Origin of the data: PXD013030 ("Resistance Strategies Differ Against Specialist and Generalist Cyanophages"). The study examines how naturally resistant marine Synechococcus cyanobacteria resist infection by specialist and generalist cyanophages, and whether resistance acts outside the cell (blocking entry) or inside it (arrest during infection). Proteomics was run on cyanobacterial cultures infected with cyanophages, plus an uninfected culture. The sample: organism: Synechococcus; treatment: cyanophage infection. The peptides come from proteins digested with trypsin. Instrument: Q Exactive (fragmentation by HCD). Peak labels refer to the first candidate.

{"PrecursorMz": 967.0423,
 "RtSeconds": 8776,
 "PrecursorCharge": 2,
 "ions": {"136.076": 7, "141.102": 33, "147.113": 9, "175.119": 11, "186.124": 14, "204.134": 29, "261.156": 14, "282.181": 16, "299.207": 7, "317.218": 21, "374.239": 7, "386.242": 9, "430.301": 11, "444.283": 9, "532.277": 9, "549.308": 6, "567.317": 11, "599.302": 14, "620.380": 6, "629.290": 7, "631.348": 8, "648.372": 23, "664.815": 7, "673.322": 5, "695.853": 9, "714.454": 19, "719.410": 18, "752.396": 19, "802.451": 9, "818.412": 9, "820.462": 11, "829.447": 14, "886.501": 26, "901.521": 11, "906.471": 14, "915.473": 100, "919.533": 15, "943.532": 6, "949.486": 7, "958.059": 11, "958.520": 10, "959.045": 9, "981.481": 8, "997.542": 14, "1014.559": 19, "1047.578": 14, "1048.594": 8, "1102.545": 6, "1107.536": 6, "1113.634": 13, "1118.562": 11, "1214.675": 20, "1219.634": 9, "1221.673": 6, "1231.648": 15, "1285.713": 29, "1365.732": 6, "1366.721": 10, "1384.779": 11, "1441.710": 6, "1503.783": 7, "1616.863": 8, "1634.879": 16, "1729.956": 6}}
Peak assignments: no assignments
Best match: unassigned
Precursor neutral mass: 1932.070 Da